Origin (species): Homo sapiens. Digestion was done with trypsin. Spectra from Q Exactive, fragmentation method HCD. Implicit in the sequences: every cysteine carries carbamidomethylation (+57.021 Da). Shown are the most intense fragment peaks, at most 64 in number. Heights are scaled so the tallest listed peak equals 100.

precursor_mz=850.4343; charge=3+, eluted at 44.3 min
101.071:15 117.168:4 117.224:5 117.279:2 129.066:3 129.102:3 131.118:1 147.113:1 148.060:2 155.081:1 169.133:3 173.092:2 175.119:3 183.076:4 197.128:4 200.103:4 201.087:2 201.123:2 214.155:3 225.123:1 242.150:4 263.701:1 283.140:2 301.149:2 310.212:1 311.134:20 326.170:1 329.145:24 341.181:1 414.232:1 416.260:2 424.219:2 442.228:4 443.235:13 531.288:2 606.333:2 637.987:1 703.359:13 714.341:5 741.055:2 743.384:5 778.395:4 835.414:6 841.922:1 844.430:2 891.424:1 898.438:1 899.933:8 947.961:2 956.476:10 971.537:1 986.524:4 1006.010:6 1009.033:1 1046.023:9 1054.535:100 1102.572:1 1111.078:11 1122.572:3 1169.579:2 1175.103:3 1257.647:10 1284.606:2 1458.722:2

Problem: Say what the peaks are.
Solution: 175.119 y1+ | 606.333 y5+ | 898.438 y7+ | 1054.535 y8+ | 714.341 y11++ | 778.395 y12++ | 835.414 y13++ | 899.933 y14++ | 956.476 y15++ | 1006.010 y16++ | 1111.078 y18++ | 741.055 y18+++ | 1175.103 y19++ | 201.087 b2+ | 329.145 b3+ | 442.228 b4+ | 1046.023 b17++ | 891.424 y14-NH3++ | 947.961 y15-NH3++ | 183.076 b2-H2O+ | 311.134 b3-H2O+ | 424.219 b4-H2O+ | 173.092 a2+ | 301.149 a3+ | 414.232 a4+ | 844.430 precursor-H2O+++ | 169.133 internal PV-CO | 197.128 internal PV | 200.103 internal AQ | 214.155 internal QL-CO | 242.150 internal QL | 310.212 internal LPV | 101.071 immonium Q

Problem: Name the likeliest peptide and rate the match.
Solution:
  EAQLPVIENKVCNRYEFLNGR, probability 0.99